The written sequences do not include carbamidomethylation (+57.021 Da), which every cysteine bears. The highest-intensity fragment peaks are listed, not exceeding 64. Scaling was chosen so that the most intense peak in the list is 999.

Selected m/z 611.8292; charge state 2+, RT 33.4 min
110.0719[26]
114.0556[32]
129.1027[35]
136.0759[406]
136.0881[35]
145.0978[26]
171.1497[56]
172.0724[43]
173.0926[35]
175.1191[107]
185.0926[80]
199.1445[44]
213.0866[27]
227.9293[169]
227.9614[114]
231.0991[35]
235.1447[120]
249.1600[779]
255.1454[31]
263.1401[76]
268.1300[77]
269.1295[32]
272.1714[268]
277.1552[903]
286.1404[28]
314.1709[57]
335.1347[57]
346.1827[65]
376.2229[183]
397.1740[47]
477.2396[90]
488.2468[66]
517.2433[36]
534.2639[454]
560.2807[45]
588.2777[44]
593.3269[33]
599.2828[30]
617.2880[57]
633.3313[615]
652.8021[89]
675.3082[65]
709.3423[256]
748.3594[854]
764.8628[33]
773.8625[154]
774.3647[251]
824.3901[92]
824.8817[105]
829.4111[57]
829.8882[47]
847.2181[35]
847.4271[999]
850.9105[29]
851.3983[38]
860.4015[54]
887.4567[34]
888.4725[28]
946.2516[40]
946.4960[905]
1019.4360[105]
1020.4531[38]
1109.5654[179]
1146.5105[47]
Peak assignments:
* 175.12 = y1
* 477.24 = y4
* 534.26 = y5
* 633.33 = y6
* 748.36 = y7
* 847.43 = y8
* 946.50 = y9
* 1109.57 = y10
* 277.16 = b2
* 376.22 = b3
* 829.41 = y8-H2O
* 249.16 = a2
* 171.15 = internal VV-CO
* 199.14 = internal VV
* 235.14 = internal YV-CO
* 263.14 = internal YV
* 314.17 = internal VVD
* 136.08 = immonium Y
Ranked matches:
- IYVVDVGSQSR (near certain, 99%)
Modifications: none
Calculated mass: 1221.6354 Da
Precursor error: +6.9 ppm
Intensity explained: 69%
Bonds covered: 8 of 10
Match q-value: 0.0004
Stretches of unproven order: S8-S10
Another precursor seems to contribute: GNYLVDVDGNR, 2+, precursor 611.30. Ions: b2 172.07, b3 335.13, y3 346.18, y5 560.28, y6 675.31, y8 887.46

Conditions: Organisms in this study: Mus musculus and Heterocephalus glaber. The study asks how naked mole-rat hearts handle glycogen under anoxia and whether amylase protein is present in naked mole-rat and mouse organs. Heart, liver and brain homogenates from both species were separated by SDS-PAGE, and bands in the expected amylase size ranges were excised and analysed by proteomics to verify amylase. Conditions of this sample: extract: in-gel tryptic digest. The proteins were cleaved with trypsin. How were the spectra acquired? On Orbitrap Exploris 480, using HCD.